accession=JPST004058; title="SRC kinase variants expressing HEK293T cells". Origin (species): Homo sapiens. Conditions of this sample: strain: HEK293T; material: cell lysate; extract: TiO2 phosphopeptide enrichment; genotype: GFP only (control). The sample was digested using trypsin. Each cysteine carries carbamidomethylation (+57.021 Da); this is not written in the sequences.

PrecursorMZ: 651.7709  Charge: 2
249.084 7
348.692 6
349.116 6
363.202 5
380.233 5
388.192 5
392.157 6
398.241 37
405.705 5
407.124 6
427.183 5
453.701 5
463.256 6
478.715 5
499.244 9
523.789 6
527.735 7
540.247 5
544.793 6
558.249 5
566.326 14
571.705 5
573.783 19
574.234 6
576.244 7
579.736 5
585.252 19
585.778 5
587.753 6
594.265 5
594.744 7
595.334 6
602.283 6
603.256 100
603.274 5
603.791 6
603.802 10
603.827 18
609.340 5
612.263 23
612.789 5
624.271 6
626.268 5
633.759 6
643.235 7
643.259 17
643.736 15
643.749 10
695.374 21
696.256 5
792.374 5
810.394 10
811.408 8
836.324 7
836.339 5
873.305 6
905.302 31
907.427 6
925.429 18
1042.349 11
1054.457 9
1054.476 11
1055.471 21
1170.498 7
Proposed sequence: KPATPAEDDEDD [confident]
Modifications: none
Molecular formula: C52H79N13O26
Calculated monoisotopic mass: 1301.5259 Da
Explained intensity: 31%
Protein match: Elongation factor 1-delta (EEF1D, P29692)
Protein positions: 144-155
Specificity: one end was not made by the enzyme
Ion assignments:
b4 398.241
y8 905.302
b7 695.374
b11++ 585.252
b9 925.429
prec-NH3++ 643.259
b6 566.326
b10 1054.476
b8 810.394
b10++ 527.735
b11-H2O++ 576.244
b9-H2O 907.427
b4-H2O 380.233
b8++ 405.705